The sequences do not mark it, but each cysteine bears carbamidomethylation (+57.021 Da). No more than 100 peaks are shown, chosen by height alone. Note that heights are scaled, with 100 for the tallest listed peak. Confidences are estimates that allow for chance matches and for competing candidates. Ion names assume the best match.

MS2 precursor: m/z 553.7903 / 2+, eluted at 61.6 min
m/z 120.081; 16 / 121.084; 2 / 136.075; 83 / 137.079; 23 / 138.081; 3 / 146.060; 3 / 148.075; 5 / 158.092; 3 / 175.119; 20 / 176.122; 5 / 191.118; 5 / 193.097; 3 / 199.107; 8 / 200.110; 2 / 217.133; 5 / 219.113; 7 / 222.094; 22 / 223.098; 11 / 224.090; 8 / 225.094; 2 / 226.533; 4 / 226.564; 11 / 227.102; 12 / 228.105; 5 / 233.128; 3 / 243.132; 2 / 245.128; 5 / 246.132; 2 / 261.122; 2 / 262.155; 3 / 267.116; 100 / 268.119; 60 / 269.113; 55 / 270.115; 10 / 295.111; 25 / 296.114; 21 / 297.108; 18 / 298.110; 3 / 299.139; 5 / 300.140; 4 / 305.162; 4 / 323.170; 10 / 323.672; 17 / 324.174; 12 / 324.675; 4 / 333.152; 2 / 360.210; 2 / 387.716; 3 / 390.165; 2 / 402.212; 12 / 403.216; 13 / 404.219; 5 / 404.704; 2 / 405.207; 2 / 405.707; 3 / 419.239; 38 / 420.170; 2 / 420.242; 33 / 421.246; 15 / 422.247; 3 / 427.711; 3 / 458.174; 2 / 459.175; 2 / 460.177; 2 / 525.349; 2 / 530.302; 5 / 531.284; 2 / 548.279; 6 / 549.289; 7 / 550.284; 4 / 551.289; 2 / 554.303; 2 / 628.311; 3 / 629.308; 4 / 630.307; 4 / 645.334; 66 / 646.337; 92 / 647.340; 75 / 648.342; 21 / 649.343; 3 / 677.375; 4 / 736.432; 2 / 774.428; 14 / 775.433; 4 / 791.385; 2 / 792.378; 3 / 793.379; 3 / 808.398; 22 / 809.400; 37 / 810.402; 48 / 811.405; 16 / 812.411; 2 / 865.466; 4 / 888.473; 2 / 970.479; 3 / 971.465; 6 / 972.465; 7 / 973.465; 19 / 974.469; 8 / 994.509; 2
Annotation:
ion	m/z
Imm-F	120.081
Imm-F 13C	121.084
y1-NH3	158.092
y1	175.119
y1 13C	176.122
a2	191.118
b2	219.113
a3	305.162
b3	333.152
y7^2+	387.716
y5	530.302
y6	677.375
y7	774.428
y7 13C	775.433
y8	888.473
Candidate sequences:
1. FANPFGAVQR (prob. 60%)

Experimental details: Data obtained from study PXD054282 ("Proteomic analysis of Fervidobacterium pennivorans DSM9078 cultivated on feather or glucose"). The sample derives from Fervidobacterium pennivorans DSM 9078. Sample conditions: strain: DSM 9078; genome: CP003260. Protein digestion was performed with trypsin. Instrument: Orbitrap Exploris 480.